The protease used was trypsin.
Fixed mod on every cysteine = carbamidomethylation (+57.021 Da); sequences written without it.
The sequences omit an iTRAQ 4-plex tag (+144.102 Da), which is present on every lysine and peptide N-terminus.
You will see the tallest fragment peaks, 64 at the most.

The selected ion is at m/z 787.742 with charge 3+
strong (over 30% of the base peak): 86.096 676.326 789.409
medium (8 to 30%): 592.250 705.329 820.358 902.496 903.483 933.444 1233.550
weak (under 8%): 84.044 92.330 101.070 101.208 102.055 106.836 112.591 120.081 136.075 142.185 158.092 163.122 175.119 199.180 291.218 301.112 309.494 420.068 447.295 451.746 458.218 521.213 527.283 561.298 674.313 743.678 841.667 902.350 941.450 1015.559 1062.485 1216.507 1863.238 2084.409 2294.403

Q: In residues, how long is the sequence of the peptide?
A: 20 residues.

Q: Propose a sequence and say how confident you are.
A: {"VTSEDLILIGNELDLACGER": "99%"}

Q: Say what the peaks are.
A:
immonium E-H2O	84.04
immonium L/I	86.10
immonium E	102.06
y1-NH3	158.09
y1	175.12
GNE internal	301.11
y8-H2O(2+)	458.22
y4	521.21
b4	561.30
y5	592.25
b5	676.33
y6	705.33
b6	789.41
y7	820.36
b7	902.50
y8	933.44
y9	1062.49
y11	1233.55

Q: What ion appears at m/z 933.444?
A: The peak at m/z 933.444 is assigned to y8, which represents the last 8 residues (LDLACGER), charge 1+.

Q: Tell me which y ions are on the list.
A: y1, y4, y5, y6, y7, y8, y9 and y11.

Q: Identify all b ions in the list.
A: b4, b5, b6 and b7.